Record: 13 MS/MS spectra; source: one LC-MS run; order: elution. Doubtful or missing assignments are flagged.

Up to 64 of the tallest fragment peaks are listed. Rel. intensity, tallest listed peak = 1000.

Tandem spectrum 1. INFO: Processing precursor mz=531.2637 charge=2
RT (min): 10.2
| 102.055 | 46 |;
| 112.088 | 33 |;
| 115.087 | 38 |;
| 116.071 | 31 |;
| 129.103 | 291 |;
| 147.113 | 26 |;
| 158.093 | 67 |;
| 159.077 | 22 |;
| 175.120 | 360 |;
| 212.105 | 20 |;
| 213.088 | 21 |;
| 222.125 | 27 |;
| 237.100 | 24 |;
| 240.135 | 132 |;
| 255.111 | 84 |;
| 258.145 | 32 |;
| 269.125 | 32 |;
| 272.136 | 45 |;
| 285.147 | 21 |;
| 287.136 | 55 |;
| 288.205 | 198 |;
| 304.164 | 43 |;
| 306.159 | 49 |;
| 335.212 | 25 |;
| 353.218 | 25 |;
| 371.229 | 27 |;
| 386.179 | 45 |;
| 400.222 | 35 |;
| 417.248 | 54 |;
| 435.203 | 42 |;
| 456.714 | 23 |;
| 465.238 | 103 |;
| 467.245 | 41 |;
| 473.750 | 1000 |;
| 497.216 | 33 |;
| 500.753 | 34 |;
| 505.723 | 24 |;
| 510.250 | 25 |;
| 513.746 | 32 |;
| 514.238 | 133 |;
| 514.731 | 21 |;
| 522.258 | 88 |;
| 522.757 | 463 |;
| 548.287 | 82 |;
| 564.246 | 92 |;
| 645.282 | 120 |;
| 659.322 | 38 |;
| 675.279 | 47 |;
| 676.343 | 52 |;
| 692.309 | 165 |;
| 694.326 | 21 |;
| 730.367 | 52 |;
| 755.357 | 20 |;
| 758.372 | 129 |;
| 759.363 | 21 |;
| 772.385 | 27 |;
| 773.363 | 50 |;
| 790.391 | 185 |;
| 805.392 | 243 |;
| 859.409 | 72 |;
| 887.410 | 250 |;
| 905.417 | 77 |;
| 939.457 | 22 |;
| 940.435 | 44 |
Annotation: y1 at 175.120; y2 at 304.164; y3 at 417.248; y4 at 548.287; y5 at 676.343; y6 at 790.391; y7²⁺ at 473.750; b2 at 272.136; b3 at 386.179; b4 at 514.238; b5 at 645.282; b6 at 758.372; b7 at 887.410; y1-NH3 at 158.093; y2-NH3 at 287.136; y3-NH3 at 400.222; y5-NH3 at 659.322; y6-H2O at 772.385; y6-NH3 at 773.363; y7-NH3²⁺ at 465.238; b2-NH3 at 255.111; b4-NH3 at 497.216; b7-H2O²⁺ at 435.203; a6 at 730.367; a7 at 859.409; precursor-H2O²⁺ at 522.258; precursor-NH3²⁺ at 522.757; immonium E at 102.055; immonium R-NH3 at 112.088
Best hit: DRNQMLER [very high]
Formula: C41H72N16O15S; Protein match: Nuclease SbcCD subunit C (SAMN02745219_01960, A0A1M6HAC5); Cleavage: one end was not made by the enzyme

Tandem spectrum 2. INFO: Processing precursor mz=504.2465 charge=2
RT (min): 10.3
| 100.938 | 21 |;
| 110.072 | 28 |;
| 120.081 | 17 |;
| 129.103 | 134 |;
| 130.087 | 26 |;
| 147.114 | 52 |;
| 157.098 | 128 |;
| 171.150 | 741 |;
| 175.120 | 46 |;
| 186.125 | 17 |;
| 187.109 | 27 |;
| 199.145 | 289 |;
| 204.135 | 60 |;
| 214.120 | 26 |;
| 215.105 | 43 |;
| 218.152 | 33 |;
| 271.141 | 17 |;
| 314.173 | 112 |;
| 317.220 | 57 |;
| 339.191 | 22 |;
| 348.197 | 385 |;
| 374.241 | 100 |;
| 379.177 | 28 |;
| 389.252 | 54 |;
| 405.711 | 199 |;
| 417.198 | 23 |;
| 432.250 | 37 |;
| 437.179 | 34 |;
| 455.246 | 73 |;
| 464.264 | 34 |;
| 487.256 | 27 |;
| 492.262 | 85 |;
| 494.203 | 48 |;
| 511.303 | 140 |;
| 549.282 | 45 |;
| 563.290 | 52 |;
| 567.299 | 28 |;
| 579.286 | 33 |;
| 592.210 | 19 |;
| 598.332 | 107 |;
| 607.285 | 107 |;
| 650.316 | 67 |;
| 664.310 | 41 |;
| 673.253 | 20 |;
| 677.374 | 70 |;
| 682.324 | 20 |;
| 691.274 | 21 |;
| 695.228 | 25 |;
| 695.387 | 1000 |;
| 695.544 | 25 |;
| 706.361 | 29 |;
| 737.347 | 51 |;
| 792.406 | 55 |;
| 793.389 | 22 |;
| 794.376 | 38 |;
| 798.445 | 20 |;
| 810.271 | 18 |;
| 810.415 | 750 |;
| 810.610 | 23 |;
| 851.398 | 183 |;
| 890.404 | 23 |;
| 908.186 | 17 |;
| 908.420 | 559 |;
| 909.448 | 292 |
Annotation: y1 at 147.114; y2 at 218.152; y3 at 317.220; y4 at 432.250; y5 at 563.290; y6 at 650.316; y7 at 737.347; y8 at 794.376; y9 at 851.398; y10 at 908.420; b2 at 157.098; b3 at 214.120; b4 at 271.141; b8 at 691.274; y1-NH3 at 130.087; y9-H2O²⁺ at 417.198; y10-H2O at 890.404; a2 at 129.103; a3 at 186.125
Best hit: VGGGSSMDVAK [very high]
Formula: C40H70N12O16S; Protein match: Alcohol dehydrogenase, class IV (SAMN02745219_01651, A0A1M6G6R9); Cleavage: one end was not made by the enzyme

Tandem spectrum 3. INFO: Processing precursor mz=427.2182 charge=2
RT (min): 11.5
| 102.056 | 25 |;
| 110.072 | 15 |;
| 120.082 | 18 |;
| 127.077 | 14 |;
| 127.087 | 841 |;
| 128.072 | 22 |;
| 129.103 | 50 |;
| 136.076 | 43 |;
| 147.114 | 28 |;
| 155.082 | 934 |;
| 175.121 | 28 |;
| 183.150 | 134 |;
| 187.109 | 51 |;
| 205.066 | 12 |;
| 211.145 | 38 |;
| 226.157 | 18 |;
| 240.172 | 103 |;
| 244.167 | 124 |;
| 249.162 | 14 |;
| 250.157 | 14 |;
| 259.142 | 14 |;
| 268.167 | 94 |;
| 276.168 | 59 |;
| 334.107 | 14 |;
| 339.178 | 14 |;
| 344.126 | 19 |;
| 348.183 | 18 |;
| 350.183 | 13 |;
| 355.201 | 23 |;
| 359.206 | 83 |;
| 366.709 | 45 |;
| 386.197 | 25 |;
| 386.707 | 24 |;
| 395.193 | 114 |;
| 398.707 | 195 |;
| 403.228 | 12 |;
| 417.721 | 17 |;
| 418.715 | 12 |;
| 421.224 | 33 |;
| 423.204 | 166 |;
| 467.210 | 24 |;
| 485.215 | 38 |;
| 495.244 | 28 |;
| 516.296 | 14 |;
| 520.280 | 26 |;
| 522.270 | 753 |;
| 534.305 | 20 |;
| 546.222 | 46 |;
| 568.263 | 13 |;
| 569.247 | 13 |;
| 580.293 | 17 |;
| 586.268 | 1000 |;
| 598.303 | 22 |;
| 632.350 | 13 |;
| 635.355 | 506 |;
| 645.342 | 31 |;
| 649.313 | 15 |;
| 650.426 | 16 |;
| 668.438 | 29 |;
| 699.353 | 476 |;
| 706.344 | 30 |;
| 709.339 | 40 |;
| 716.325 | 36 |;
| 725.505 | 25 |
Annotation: y2 at 276.168; y3 at 423.204; y4 at 586.268; y5 at 699.353; y5²⁺ at 350.183; y6²⁺ at 398.707; b2 at 155.082; b3 at 268.167; y1-H2O at 102.056; y2-NH3 at 259.142; y3-CH4SO at 359.206; y4-CH4SO at 522.270; y4-H2O at 568.263; y4-NH3 at 569.247; y5-CH4SO at 635.355; y6-CH4SO²⁺ at 366.709; b3-H2O at 250.157; a2 at 127.087; a3 at 240.172; internal PI-CO at 183.150; internal PI at 211.145; internal YM[Oxidation]R at 467.210; internal IYM[Oxidation]R at 580.293; immonium Y at 136.076
Best hit: GPIYM[Oxidation]RT [very high]
Formula: C37H60N10O11S; Protein match: Adenylylsulfate reductase subunit A (SAMN02745219_03058, A0A1M6L506); Cleavage: one end was not made by the enzyme

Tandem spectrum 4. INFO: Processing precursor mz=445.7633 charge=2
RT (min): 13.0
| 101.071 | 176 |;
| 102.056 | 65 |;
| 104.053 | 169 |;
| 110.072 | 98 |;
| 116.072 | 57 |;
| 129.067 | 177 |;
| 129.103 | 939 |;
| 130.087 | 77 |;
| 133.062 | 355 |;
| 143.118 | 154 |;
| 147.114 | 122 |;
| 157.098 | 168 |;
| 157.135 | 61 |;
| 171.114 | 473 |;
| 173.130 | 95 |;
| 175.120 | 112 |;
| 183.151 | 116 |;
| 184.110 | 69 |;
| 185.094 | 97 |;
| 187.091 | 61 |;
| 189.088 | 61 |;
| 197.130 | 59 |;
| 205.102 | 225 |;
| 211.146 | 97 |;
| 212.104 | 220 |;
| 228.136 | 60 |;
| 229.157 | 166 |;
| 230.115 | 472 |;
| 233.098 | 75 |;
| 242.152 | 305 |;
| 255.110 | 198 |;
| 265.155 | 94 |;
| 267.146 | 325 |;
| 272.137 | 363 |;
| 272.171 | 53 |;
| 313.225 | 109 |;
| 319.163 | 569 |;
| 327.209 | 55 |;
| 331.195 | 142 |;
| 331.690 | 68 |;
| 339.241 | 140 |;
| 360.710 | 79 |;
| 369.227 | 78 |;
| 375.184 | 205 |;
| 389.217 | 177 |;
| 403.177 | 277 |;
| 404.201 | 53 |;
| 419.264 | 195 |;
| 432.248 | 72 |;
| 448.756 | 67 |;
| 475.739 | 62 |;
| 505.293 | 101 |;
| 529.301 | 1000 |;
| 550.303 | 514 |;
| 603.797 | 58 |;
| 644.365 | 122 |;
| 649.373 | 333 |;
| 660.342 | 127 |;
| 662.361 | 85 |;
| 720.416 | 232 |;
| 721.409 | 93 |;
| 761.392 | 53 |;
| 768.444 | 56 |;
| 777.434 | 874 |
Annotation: y1 at 147.114; y4 at 419.264; y5 at 550.303; y6 at 649.373; y7 at 720.416; y7²⁺ at 360.710; y8 at 777.434; y8²⁺ at 389.217; b2 at 171.114; b3 at 242.152; y1-H2O at 129.103; y1-NH3 at 130.087; y5-NH3²⁺ at 267.146; a2 at 143.118; internal GAV at 228.136; internal MGSK at 404.201; immonium M at 104.053
Best hit: LGAVMGSKK [very high]
Formula: C38H71N11O11S; Protein match: Aldehyde:ferredoxin oxidoreductase (SAMN02745219_01163, A0A1M6EA57); Cleavage: one end was not made by the enzyme

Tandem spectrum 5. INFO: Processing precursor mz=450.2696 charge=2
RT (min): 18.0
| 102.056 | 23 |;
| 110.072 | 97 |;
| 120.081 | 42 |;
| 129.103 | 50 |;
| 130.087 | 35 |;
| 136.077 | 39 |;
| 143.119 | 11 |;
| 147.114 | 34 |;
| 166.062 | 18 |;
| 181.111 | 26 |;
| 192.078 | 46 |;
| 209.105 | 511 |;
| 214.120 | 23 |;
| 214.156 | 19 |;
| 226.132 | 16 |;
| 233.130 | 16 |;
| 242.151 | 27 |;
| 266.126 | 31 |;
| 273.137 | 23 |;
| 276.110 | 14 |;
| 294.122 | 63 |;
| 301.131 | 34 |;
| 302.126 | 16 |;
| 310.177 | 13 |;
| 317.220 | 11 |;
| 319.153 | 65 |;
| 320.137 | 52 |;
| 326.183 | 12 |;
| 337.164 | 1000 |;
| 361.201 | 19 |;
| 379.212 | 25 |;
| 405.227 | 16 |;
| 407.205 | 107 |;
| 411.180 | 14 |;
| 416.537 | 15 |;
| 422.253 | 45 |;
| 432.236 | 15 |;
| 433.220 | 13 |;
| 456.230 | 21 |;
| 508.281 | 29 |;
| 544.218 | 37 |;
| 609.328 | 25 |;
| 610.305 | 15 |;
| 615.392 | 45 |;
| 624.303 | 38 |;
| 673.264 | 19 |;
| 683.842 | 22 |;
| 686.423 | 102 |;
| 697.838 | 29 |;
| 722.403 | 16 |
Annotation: y1 at 147.114; y3 at 317.220; y6 at 615.392; y7 at 686.423; b3 at 214.120; y1-H2O at 129.103; y1-NH3 at 130.087
Best hit: GGVAANIGIK [low]

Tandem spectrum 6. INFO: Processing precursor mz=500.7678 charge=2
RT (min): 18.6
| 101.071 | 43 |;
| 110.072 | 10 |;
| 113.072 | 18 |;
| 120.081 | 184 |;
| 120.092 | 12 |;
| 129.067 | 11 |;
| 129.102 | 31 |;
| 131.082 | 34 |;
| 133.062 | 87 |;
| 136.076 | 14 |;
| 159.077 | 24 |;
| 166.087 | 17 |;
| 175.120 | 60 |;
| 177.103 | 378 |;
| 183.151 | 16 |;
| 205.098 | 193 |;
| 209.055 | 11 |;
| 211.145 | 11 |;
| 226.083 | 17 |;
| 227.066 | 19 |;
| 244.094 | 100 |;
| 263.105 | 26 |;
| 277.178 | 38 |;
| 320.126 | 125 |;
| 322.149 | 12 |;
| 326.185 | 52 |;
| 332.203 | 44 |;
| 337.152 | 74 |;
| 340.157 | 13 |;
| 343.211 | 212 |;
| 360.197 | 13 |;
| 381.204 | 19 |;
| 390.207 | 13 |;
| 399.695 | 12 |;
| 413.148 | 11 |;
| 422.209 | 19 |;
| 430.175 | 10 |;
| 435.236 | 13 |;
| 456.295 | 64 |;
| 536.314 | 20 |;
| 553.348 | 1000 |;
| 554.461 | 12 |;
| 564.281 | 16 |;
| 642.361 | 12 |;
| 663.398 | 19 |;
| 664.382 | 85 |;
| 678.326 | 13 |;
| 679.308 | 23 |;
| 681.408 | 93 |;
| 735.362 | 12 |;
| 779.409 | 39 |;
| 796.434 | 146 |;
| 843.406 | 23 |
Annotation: y1 at 175.120; y3 at 343.211; y4 at 456.295; y5 at 553.348; y5²⁺ at 277.178; y6 at 681.408; y7 at 796.434; b2 at 205.098; b3 at 320.126; y3-NH3 at 326.185; y6-NH3 at 664.382; y7-NH3 at 779.409; y7-NH3²⁺ at 390.207; b4-H2O at 430.175; a2 at 177.103; internal PL-CO at 183.151; internal PL at 211.145; internal DQ at 244.094; internal FD at 263.105; immonium Q at 101.071; immonium F at 120.081
Best hit: GFDQPLPAR [very high]
Formula: C45H69N13O13; Protein match: Do/DeqQ family serine protease (SAMN02745219_03434, A0A1M6MHR5); Cleavage: one end was not made by the enzyme

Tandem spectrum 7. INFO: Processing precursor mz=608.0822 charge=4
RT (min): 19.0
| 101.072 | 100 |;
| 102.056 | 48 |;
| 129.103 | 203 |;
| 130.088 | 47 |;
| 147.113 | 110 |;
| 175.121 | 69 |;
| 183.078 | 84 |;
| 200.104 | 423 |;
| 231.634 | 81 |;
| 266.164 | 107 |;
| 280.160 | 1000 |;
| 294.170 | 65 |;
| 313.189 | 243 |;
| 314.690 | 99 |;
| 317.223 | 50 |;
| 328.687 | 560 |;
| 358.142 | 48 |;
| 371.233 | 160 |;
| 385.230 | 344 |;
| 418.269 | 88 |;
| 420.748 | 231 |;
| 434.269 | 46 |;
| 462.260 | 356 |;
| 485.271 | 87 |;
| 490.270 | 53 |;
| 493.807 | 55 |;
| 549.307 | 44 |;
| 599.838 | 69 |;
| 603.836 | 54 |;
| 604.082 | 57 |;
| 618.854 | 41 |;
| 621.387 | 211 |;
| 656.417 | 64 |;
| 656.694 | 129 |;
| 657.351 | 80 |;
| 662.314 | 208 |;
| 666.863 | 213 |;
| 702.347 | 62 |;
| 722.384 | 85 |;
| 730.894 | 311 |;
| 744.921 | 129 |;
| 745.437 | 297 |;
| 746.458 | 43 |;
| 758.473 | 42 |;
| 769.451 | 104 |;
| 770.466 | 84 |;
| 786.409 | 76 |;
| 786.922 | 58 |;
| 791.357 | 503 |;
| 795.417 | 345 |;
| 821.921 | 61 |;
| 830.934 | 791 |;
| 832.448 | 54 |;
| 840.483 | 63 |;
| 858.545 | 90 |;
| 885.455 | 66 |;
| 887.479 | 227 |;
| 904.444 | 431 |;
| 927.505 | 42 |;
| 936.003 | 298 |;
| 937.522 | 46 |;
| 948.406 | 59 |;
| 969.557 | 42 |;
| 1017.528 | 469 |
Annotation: y1 at 147.113; y3 at 317.223; y4 at 418.269; y12²⁺ at 666.863; y13²⁺ at 730.894; y14²⁺ at 795.417; y15²⁺ at 830.934; y16²⁺ at 887.479; y17²⁺ at 936.003; y18³⁺ at 656.694; b2 at 294.170; b4 at 462.260; b4²⁺ at 231.634; b5²⁺ at 280.160; b6²⁺ at 328.687; b7 at 769.451; b7²⁺ at 385.230; b8 at 840.483; b8²⁺ at 420.748; b9²⁺ at 485.271; b16²⁺ at 885.455; y1-H2O at 129.103; y1-NH3 at 130.088; y13-NH3²⁺ at 722.384; y14-H2O²⁺ at 786.409; y15-H2O²⁺ at 821.921; immonium Q at 101.072; immonium E at 102.056
Best hit: HRPAPPLAEQSTRAEQLETGLK [very high]
Formula: C104H173N33O34; Protein match: ATP synthase subunit beta (atpD, A0A1M6HP77); Cleavage: one end was not made by the enzyme

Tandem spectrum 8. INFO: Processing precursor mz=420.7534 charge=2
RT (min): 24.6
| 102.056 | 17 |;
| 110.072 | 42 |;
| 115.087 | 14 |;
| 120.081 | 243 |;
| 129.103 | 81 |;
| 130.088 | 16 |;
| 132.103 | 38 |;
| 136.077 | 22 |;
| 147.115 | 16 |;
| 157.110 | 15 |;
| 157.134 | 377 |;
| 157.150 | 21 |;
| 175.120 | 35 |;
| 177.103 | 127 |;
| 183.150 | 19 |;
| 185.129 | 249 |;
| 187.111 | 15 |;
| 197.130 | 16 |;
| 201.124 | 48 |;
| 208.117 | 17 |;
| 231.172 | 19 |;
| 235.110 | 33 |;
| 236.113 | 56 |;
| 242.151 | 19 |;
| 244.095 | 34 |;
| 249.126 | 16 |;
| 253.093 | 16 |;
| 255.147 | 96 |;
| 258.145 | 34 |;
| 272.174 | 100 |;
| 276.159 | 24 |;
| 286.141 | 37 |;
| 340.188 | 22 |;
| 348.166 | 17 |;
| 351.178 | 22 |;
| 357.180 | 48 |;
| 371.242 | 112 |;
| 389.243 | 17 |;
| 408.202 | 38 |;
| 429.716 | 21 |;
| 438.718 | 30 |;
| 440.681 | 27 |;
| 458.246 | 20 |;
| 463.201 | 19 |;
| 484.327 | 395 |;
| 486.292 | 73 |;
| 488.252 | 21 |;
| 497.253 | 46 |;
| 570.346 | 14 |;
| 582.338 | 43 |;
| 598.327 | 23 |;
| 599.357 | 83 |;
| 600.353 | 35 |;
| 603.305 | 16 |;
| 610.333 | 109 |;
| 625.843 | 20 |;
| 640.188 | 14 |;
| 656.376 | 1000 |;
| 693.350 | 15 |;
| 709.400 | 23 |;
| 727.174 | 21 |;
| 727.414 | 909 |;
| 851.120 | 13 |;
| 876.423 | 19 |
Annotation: y1 at 175.120; y2 at 272.174; y3 at 371.242; y4 at 484.327; y5 at 599.357; y6 at 656.376; y7 at 727.414; b2 at 185.129; b3 at 242.151; b4 at 357.180; y1-H2O at 157.110; y2-NH3 at 255.147; y7-H2O at 709.400; a2 at 157.134; internal VP at 197.130; internal AGD at 244.095; internal GDI at 286.141
Best hit: IAGDIVPR [very high]
Formula: C37H65N11O11; Cleavage: one end was not made by the enzyme

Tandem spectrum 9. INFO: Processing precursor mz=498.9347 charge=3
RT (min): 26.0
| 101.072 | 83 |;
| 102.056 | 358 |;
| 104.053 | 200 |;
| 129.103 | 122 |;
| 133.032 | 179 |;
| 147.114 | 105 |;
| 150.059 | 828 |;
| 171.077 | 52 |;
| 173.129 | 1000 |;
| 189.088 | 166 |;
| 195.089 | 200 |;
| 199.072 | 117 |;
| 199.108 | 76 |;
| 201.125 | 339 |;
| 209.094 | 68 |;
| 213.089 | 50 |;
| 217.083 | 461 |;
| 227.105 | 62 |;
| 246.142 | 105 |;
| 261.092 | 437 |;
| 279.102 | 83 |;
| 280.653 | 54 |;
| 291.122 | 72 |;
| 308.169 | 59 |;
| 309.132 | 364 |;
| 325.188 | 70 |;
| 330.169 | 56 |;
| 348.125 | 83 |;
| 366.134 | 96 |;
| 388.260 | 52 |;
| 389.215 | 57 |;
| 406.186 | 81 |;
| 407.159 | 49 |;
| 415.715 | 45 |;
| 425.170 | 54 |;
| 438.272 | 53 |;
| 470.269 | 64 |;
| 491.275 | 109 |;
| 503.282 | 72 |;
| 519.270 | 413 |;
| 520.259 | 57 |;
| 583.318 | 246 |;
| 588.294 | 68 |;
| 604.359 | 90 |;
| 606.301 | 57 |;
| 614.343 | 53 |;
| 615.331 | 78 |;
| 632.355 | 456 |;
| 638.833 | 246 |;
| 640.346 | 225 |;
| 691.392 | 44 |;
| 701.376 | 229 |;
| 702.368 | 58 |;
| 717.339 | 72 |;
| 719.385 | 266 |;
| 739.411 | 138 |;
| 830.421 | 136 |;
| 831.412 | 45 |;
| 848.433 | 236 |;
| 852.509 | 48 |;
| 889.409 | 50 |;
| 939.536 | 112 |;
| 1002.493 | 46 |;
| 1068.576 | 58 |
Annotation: y1 at 147.114; y3 at 388.260; y4 at 503.282; y5 at 640.346; y6 at 739.411; y7 at 852.509; y8 at 939.536; y8²⁺ at 470.269; y9 at 1068.576; y10²⁺ at 583.318; y10³⁺ at 389.215; b2 at 201.125; b3 at 330.169; y1-H2O at 129.103; y11-H2O²⁺ at 638.833; a2 at 173.129; immonium Q at 101.072; immonium E at 102.056
Best hit: TVEPESLVHDLQK [very high]
Formula: C65H107N17O23; Protein match: Acetoin utilization protein AcuB (SAMN02745219_02864, A0A1M6KF41); Cleavage: one end was not made by the enzyme

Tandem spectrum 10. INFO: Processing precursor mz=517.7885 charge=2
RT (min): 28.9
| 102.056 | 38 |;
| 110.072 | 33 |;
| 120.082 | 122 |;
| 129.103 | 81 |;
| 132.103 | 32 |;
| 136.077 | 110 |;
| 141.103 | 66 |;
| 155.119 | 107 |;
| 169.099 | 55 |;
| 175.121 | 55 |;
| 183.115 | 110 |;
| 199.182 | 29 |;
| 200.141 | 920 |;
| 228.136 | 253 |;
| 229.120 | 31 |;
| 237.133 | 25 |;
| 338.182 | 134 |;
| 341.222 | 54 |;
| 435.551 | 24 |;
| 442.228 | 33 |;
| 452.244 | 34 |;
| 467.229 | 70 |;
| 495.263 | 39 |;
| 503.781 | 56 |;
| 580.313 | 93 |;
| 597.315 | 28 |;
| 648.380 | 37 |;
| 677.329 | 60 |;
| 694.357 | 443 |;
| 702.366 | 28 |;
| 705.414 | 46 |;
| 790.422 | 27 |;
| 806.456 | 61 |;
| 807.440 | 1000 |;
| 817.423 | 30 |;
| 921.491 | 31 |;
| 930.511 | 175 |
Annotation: y1 at 175.121; y2 at 338.182; y3 at 467.229; y4 at 580.313; y5 at 694.357; y6 at 807.440; b2 at 228.136; b3 at 341.222; y5-NH3 at 677.329; y6-NH3 at 790.422; a2 at 200.141; immonium E at 102.056; immonium Y at 136.077
Best hit: NILNLEYR [very high]
Formula: C46H75N13O14; Protein match: Putative adenylylsulfate reductase-associated electron transfer protein QmoB (SAMN02745219_03060, A0A1M6L585); Cleavage: one end was not made by the enzyme

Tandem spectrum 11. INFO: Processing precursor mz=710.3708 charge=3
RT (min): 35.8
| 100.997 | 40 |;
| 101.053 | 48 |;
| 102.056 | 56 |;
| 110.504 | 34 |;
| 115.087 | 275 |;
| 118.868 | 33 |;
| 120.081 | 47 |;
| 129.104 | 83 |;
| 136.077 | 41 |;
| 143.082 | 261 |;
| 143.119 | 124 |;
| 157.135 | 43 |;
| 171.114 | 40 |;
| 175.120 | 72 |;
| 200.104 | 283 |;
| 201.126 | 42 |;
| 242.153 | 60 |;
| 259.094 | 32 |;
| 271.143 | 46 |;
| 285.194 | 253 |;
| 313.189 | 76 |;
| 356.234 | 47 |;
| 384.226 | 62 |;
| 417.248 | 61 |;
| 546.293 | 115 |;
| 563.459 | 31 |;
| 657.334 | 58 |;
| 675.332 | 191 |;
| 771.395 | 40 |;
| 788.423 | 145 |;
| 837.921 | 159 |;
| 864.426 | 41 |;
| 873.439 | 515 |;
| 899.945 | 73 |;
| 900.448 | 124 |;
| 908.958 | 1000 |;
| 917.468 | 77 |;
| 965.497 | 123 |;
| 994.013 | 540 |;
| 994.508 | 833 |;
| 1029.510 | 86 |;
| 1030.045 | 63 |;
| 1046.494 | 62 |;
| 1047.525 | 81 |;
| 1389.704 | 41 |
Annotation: y1 at 175.120; y3 at 417.248; y4 at 546.293; y5 at 675.332; y6 at 788.423; y7 at 917.468; y8 at 1046.494; y11 at 1389.704; y13²⁺ at 837.921; y14²⁺ at 873.439; y15²⁺ at 908.958; y16²⁺ at 965.497; y17²⁺ at 994.013; y18²⁺ at 1029.510; b2 at 143.082; b3 at 200.104; b4 at 313.189; b5 at 384.226; y5-H2O at 657.334; y6-NH3 at 771.395; y7-NH3 at 900.448; y14-H2O²⁺ at 864.426; y15-H2O²⁺ at 899.945; a2 at 115.087; a4 at 285.194; a5 at 356.234; internal GL-CO at 143.119; internal GL at 171.114; internal AGL at 242.153; internal EE at 259.094; immonium E at 102.056; y17²⁺ 13C at 994.508
Best hit: AAGLAAERITEEELEELER [high]
Formula: C89H149N25O35; Protein match: DNA-binding transcriptional regulator, GntR family (SAMN02745219_00758, A0A1M6CUF7); Cleavage: one end was not made by the enzyme

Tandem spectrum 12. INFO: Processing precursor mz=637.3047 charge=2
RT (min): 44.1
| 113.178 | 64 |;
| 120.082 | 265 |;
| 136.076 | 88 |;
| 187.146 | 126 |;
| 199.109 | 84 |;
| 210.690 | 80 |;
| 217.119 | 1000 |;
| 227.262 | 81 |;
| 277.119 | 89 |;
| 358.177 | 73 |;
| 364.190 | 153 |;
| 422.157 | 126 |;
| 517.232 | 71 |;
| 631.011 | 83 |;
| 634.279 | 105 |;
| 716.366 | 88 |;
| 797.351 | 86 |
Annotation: y2 at 217.119; y3 at 364.190; b2 at 277.119; b5 at 634.279; y2-H2O at 199.109; b3-H2O at 358.177; internal EEY at 422.157; immonium F at 120.082; immonium Y at 136.076
Best hit: EFVEEYIFPT [moderate]

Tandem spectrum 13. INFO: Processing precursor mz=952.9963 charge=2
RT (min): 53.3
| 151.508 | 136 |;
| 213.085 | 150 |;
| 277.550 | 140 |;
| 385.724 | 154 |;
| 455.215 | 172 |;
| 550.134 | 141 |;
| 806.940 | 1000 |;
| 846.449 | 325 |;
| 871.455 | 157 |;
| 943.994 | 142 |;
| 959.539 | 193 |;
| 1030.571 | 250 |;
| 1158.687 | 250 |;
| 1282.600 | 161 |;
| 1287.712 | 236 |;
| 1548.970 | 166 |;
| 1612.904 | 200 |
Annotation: y7 at 846.449; y8 at 959.539; y9 at 1030.571; y10 at 1158.687; y11 at 1287.712; y14 at 1612.904; y14²⁺ at 806.940; y15²⁺ at 871.455; precursor-H2O²⁺ at 943.994; internal PD at 213.085; internal EPDL at 455.215
Best hit: YEPDLEKAIQLGMELR [high]
Formula: C84H137N21O27S; Cleavage: one end was not made by the enzyme

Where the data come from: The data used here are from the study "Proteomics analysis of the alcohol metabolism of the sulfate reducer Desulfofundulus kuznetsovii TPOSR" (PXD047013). Sample species: Desulfofundulus sp. TPOSR. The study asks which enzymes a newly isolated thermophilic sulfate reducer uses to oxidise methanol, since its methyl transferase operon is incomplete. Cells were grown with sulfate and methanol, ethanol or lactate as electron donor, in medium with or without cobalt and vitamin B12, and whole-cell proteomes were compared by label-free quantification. Cell pellets sonicated in Tris-HCl, reduced (DTT), denatured (urea), alkylated (acrylamide), protein aggregation capture on magnetic beads, trypsin digestion, C8 cleanup; nanoLC C18 50 min gradient, Orbitrap Exploris 480 MS/MS, label-free quantification. The sample: strain: TPOSR (DSM 110707); genome: GCF_011393055.1; material: cells; treatment: methanol (20 mM) as electron donor; time: mid-exponential phase. Digestion was done with trypsin. MS instrument: Orbitrap Exploris 480 | fragmentation: HCD.